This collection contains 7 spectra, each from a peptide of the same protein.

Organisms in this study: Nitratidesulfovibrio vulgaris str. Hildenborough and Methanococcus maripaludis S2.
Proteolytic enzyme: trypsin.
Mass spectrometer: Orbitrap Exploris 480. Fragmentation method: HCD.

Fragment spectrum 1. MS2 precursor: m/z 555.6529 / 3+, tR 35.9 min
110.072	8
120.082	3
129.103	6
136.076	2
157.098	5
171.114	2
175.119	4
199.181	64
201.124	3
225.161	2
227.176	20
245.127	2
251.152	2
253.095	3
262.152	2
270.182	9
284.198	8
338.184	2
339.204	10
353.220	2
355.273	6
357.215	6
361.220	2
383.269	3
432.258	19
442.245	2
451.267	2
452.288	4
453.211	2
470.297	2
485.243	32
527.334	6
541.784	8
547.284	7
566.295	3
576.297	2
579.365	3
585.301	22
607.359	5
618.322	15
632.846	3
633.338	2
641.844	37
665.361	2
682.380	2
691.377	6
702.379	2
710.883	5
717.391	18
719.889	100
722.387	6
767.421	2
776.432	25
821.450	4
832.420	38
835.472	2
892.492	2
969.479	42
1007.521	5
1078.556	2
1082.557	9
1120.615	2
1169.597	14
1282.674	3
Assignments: y14²⁺ at 719.889; a2 at 199.181; y9 at 969.479; y8 at 832.420; y12²⁺ at 641.844; y9²⁺ at 485.243; y15²⁺ at 776.432; y11²⁺ at 585.301; b2 at 227.176; y4 at 432.258; y7 at 717.391; y6 at 618.322; y11 at 1169.597; int(LGV) at 270.182; y10 at 1082.557; imm. H at 110.072; b3 at 284.198; y10²⁺ at 541.784; y5 at 547.284; int(GVLS) at 357.215; a4 at 355.273; y13²⁺ at 691.377; int(GV-CO) at 129.103; y14-H2O²⁺ at 710.883; int(GV) at 157.098; y1 at 175.119; int(LS) at 201.124; y12 at 1282.674; int(HD) at 253.095; b4 at 383.269; y2-NH3 at 245.127; int(SLHD) at 453.211; y3 at 361.220; y2 at 262.152; y11-H2O²⁺ at 576.297; int(LH) at 251.152; int(LG) at 171.114; y15-H2O²⁺ at 767.421; int(LSLH) at 451.267; int(SLH) at 338.184
Peptide candidates:
1. LLGVLSLHDVADAVSR, 0.99

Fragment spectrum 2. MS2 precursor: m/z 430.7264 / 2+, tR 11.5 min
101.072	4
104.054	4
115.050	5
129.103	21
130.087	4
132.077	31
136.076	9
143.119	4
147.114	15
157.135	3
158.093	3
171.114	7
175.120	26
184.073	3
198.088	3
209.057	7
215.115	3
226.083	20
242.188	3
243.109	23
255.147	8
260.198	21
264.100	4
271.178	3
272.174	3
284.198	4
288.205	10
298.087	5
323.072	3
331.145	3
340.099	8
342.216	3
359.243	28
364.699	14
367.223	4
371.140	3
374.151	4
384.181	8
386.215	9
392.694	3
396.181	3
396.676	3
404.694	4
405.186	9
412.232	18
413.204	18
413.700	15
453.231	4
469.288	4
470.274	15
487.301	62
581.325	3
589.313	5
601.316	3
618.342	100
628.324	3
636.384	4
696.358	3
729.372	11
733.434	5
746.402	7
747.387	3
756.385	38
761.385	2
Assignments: y5 at 618.342; y4 at 487.301; y3 at 359.243; y1 at 175.120; b2 at 243.109; b2-NH3 at 226.083; y4-NH3 at 470.274; y6-NH3 at 729.372; y2 at 288.205; y6 at 746.402; imm. M at 104.054; imm. Q at 101.072; b3 at 374.151; y4-H2O at 469.288; y2-NH3 at 271.178; int(MQA) at 331.145; y1-NH3 at 158.093; y3-NH3 at 342.216; y5-NH3 at 601.316; a2 at 215.115
Peptide candidates:
1. NQMQALR, 0.99

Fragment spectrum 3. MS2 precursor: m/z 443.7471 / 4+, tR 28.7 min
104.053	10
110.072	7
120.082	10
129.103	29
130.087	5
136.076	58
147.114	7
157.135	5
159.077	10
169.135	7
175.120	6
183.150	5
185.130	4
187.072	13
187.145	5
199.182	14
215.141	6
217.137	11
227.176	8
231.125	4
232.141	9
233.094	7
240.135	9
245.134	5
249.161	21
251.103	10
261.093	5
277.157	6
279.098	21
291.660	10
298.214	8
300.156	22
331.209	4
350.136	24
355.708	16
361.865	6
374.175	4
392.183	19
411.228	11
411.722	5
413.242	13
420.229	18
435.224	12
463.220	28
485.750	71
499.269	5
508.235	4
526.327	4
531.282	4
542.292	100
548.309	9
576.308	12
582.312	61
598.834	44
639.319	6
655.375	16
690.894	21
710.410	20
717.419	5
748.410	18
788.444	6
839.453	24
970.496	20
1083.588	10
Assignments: y9²⁺ at 542.292; y8²⁺ at 485.750; y5 at 582.312; imm. Y at 136.076; y10²⁺ at 598.834; b4 at 463.220; int(YDA) at 350.136; y7 at 839.453; int(DAL) at 300.156; a2 at 249.161; y12²⁺ at 690.894; int(YD) at 279.098; y6 at 710.410; y8 at 970.496; b3 at 392.183; y7²⁺ at 420.229; y13²⁺ at 748.410; y6²⁺ at 355.708; y11²⁺ at 655.375; int(LI-CO) at 199.182; int(DALI) at 413.242; int(DA) at 187.072; b5 at 576.308; a4 at 435.224; int(LM-CO) at 217.137; y7-H2O²⁺ at 411.228; imm. M at 104.053; int(DA-CO) at 159.077; y5²⁺ at 291.660; int(YD-CO) at 251.103; y9 at 1083.588; y2 at 232.141; a5 at 548.309; int(LI) at 227.176; int(ALI) at 298.214; imm. H at 110.072; int(ME-CO) at 233.094; b2 at 277.157; y1 at 175.120; y9³⁺ at 361.865; int(ME) at 261.093; int(AL-CO) at 157.135; int(LM) at 245.134; y13³⁺ at 499.269; y3 at 331.209; b3-H2O at 374.175; int(AL) at 185.130
Peptide candidates:
1. IYDALILMEKHNVGR, 0.99

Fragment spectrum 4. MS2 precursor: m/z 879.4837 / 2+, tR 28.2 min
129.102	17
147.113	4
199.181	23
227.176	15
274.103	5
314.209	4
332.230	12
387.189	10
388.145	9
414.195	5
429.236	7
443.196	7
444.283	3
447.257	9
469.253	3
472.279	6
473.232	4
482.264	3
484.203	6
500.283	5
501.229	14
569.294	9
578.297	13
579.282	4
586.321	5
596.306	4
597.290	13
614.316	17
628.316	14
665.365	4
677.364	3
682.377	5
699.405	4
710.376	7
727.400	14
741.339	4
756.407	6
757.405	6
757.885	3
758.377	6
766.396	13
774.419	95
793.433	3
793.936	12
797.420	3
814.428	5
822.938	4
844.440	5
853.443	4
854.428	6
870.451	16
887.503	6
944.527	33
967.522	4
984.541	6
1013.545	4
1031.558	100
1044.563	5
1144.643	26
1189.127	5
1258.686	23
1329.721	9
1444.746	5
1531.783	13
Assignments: y10 at 1031.558; y7 at 774.419; y9 at 944.527; y11 at 1144.643; y12 at 1258.686; a2 at 199.181; y1-H2O at 129.102; b6 at 614.316; b2 at 227.176; b7 at 727.400; int(PVMDGK) at 628.316; y5 at 578.297; b6-NH3 at 597.290; y15 at 1531.783; y15²⁺ at 766.396; y3 at 332.230; int(LSDA) at 387.189; y13 at 1329.721; int(SDAN) at 388.145; y4 at 447.257; b4 at 429.236; b7-NH3 at 710.376; int(PVMD) at 443.196; y8 at 887.503; b10 at 984.541; y7-H2O at 756.407; b9-NH3 at 854.428; int(SDA) at 274.103; y14 at 1444.746; b8 at 814.428; a6 at 586.321; b6-H2O at 596.306; y1 at 147.113; y13²⁺ at 665.365; b3 at 314.209; a7 at 699.405; y16²⁺ at 822.938; b9-H2O at 853.443; y10-H2O at 1013.545; b5-H2O at 482.264; y15-NH3²⁺ at 757.885; y6 at 677.364
Peptide candidates:
1. LLSDANISGIPVMDGKK, 0.99

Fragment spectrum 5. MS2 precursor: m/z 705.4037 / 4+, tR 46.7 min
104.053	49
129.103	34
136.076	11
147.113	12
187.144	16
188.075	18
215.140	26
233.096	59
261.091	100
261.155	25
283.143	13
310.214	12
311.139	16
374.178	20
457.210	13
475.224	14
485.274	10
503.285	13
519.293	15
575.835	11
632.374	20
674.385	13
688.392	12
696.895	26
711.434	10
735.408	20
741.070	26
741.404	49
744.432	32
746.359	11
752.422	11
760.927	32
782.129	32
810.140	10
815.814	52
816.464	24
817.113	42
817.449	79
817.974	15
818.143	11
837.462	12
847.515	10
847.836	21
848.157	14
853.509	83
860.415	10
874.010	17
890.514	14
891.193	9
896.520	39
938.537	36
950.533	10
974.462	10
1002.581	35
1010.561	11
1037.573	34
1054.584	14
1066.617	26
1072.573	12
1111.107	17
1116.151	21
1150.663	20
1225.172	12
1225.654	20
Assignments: b2 at 261.091; y21³⁺ at 853.509; a2 at 233.096; y20³⁺ at 815.814; imm. M at 104.053; y22³⁺ at 896.520; y15²⁺ at 938.537; y16²⁺ at 1002.581; y8 at 1037.573; y1-H2O at 129.103; y19³⁺ at 782.129; y18³⁺ at 744.432; y12²⁺ at 760.927; int(LT) at 215.140; y11²⁺ at 696.895; y17²⁺ at 1066.617; y2 at 261.155; y18²⁺ at 1116.151; y10²⁺ at 632.374; y9 at 1150.663; b3 at 374.178; y14²⁺ at 874.010; int(LT-CO) at 187.144; y8²⁺ at 519.293; b4 at 475.224; y5 at 674.385; b4-H2O at 457.210; y11-NH3²⁺ at 688.392; b9 at 1072.573; y6 at 837.462; y1 at 147.113; y12-NH3²⁺ at 752.422; y9²⁺ at 575.835; imm. Y at 136.076; y7 at 950.533; int(VQKE) at 485.274
Peptide candidates:
1. MELTIVQKEILQELISIYREKNK, 0.99

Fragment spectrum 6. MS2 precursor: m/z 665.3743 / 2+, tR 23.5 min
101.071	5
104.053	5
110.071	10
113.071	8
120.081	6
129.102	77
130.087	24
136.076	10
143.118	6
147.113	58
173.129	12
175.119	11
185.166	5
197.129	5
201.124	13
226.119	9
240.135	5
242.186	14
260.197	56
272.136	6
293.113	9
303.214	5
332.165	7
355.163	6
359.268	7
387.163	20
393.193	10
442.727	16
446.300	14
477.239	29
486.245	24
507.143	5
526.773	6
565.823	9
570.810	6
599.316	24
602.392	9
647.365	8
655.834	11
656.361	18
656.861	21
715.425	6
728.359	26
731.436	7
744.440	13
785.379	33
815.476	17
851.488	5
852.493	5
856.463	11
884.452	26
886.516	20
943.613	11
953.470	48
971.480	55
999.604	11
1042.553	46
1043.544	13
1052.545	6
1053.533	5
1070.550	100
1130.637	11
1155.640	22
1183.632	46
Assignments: b10 at 1070.550; y1-H2O at 129.102; y1 at 147.113; y2 at 260.197; b9 at 971.480; b9-H2O at 953.470; a10 at 1042.553; b11 at 1183.632; b7 at 785.379; b9-H2O²⁺ at 477.239; b8 at 884.452; b6 at 728.359; y1-NH3 at 130.087; b9²⁺ at 486.245; b5 at 599.316; y11-H2O at 1155.640; p-NH3²⁺ at 656.861; b3 at 387.163; p-H2O²⁺ at 656.361; b8²⁺ at 442.727; y2-H2O at 242.186; y4 at 446.300; b7²⁺ at 393.193; y6 at 602.392; y7 at 731.436; y3 at 359.268; b10-H2O at 1052.545; b10-H2O²⁺ at 526.773; b2 at 272.136; b10-NH3 at 1053.533
Peptide candidates:
1. RDDLVEGVSVIK, 0.99

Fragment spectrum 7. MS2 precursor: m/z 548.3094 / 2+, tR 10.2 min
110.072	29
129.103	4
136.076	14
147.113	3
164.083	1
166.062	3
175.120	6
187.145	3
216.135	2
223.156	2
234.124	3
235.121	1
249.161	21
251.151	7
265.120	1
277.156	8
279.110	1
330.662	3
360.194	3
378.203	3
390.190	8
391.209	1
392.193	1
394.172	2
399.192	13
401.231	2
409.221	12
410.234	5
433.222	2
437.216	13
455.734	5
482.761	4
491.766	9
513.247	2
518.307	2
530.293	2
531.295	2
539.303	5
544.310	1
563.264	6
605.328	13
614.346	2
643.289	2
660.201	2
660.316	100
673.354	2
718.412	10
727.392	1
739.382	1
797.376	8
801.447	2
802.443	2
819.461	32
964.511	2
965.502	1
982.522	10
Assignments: y7 at 819.461; a2 at 249.161; imm. Y at 136.076; y5 at 605.328; y6 at 718.412; y8 at 982.522; y8²⁺ at 491.766; b2 at 277.156; p-H2O²⁺ at 539.303; y7²⁺ at 410.234; y8-H2O²⁺ at 482.761; y1-H2O at 129.103; b3 at 378.203; b3-H2O at 360.194; y1 at 147.113; y8-H2O at 964.511; y7-H2O²⁺ at 401.231; b7-H2O at 802.443; y7-H2O at 801.447; y8-NH3 at 965.502
Peptide candidates:
1. IYTISKNEK, 0.99
Likely co-fragmented peptide: ADIHPGMAER (2+), giving y1 at 175.120; b4 at 437.216; y5 at 563.264; y6 at 660.316; y7 at 797.376

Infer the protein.
CBS domain-containing protein (MMP0052, Q6M165, Methanococcus maripaludis).

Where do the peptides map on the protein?
MELTIVQKEILQELISIYREKNK (1-23), NQMQALR (43-49), RDDLVEGVSVIK (89-100), LLSDANISGIPVMDGKK (196-212), LLGVLSLHDVADAVSR (213-228), IYTISKNEK (243-251), IYDALILMEKHNVGR (252-266).

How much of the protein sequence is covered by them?
The covered part amounts to 99 of 303 residues (33%).